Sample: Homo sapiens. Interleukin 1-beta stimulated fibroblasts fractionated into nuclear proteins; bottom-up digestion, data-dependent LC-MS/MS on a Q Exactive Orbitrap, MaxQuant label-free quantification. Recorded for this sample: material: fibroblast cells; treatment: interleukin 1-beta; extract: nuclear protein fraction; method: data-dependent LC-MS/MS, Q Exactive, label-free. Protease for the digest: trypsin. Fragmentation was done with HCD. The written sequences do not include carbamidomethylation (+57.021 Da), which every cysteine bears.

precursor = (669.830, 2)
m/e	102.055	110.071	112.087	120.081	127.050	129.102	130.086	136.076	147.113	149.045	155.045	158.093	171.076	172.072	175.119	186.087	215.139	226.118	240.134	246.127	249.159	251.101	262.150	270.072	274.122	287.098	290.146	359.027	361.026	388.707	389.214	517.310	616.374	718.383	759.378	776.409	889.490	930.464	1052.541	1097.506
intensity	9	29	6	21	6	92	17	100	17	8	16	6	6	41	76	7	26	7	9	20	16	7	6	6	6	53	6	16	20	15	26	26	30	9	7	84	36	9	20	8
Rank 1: NGDYLCVKVDR
Match probability: 0.99
Modifications: only the fixed ones | Molecular formula: C56H91N17O19S | Calculated monoisotopic mass: 1337.6398 Da | Cleavages seen: 9 of 10 | Organism: Homo sapiens | Precursor neutral mass: 1337.645 Da | Stretches of unproven order: N1-G2
Identified fragments:
- immonium R-17, 112.087
- immonium Y, 136.076
- b2-17, 155.045
- y1-17, 158.093
- b2, 172.072
- y1, 175.119
- int LC-28, 246.127
- b3-17, 270.072
- int LC, 274.122
- b3, 287.098
- y2, 290.146
- y6^2+, 388.707
- y3, 389.214
- y4, 517.310
- y5, 616.374
- y6-17, 759.378
- y6, 776.409
- y7, 889.490